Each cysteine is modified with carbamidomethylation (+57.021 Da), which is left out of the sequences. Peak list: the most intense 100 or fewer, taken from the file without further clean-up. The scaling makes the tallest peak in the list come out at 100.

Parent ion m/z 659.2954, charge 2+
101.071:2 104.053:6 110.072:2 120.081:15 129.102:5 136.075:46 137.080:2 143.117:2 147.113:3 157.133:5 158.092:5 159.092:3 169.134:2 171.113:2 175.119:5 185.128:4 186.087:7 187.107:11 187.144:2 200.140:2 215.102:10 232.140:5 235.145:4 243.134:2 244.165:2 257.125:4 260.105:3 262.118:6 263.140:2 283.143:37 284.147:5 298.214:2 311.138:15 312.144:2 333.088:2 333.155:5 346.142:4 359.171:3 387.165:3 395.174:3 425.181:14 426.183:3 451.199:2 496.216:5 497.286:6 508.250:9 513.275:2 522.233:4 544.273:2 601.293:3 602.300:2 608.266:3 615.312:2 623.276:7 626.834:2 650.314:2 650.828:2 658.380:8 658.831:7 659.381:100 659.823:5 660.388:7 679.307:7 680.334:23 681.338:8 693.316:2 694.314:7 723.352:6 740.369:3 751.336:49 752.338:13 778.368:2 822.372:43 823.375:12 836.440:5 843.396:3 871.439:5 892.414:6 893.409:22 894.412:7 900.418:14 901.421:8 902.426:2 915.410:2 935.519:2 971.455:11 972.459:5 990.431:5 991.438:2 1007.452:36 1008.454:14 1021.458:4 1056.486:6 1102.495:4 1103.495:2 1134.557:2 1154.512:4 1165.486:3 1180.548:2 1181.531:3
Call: YFNAAGADFEGR
Match confidence: 99%
Explained intensity: 51%
Backbone bonds with an ion: 10 of 11
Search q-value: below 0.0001
Measured neutral mass: 1316.576 Da
Peak assignments:
  751.336 y7+
  136.075 imm Y
  822.372 y8+
  283.143 a2+
  1007.452 y10+
  893.409 y9+
  120.081 imm F
  311.138 b2+
  425.181 b3+
  1008.454 y10+ M+1
  752.338 y7+ M+1
  823.375 y8+ M+1
  508.250 y4+
  894.412 y9+ M+1
  623.276 y5+
  694.314 y6+
  186.087 internal-NA
  262.118 internal-FN
  496.216 b4+
  232.140 y2+
  990.431 y10-NH3+
  175.119 y1+
  333.155 internal-FNA
  158.092 y1-NH3+
  284.147 a2+ M+1
  1154.512 y11+
  257.125 internal-NAA
  426.183 b3+ M+1
  137.080 imm Y M+1
  312.144 b2+ M+1
  991.438 y10-NH3+ M+1
Probably mixed in: DVMAGYPGSTYR/2 at m/z 658.80, with b2+ 215.102, b3+ 346.142, y6+ 680.334, y7+ 843.396, y8+ 900.418, y9+ 971.455, y10+ 1102.495

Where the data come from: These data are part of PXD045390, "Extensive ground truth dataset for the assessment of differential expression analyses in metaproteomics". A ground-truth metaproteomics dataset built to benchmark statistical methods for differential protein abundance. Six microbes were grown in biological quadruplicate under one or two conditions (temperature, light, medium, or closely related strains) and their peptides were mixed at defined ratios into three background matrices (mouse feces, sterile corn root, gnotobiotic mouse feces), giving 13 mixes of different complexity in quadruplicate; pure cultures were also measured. The enzyme used for digestion was trypsin. Acquired on Orbitrap Exploris 480 with HCD.